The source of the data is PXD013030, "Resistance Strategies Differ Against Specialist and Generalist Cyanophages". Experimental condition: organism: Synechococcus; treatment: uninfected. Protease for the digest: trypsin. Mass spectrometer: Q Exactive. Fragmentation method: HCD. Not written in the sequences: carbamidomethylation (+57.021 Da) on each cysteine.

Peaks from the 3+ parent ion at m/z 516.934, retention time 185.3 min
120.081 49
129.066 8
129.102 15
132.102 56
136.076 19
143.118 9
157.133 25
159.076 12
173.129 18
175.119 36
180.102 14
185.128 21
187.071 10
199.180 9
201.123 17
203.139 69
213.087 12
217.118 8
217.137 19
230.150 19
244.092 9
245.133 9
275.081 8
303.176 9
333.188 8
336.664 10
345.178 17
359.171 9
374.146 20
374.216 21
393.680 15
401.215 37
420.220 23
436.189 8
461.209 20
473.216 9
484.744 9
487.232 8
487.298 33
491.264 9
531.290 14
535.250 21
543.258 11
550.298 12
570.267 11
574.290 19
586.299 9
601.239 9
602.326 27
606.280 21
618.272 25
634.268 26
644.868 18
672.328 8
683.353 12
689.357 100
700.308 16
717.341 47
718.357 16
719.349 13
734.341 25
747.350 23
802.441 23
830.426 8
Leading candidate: LM[Oxidation]VGGCLLSDLAQR
Reliability: 0.99
Formula: C64H113N19O21S2
Share of listed intensity explained: 32%
Neutral mass: 1547.780 Da
Labelled peaks:
120.081 49 ?
129.066 8 ?
129.102 15 ?
132.102 56 ?
136.076 19 ?
143.118 9 ?
157.133 25 ?
159.076 12 ?
173.129 18 ?
175.119 36 y1
180.102 14 ?
185.128 21 ?
187.071 10 ?
199.180 9 ?
201.123 17 ?
203.139 69 ?
213.087 12 ?
217.118 8 ?
217.137 19 ?
230.150 19 ?
244.092 9 ?
245.133 9 ?
275.081 8 GGC internal
303.176 9 y2
333.188 8 ?
336.664 10 ?
345.178 17 y6++
359.171 9 ?
374.146 20 VGGC internal
374.216 21 y3
393.680 15 ?
401.215 37 ?
420.220 23 ?
436.189 8 ?
461.209 20 ?
473.216 9 ?
484.744 9 ?
487.232 8 ?
487.298 33 y4
491.264 9 ?
531.290 14 ?
535.250 21 ?
543.258 11 ?
550.298 12 ?
570.267 11 b6-CH4SO
574.290 19 ?
586.299 9 y11-H2O++
601.239 9 ?
602.326 27 y5
606.280 21 ?
618.272 25 ?
634.268 26 b6
644.868 18 ?
672.328 8 y6-NH3
683.353 12 b7-CH4SO
689.357 100 y6
700.308 16 ?
717.341 47 ?
718.357 16 y13++
719.349 13 ?
734.341 25 ?
747.350 23 b7
802.441 23 y7
830.426 8 ?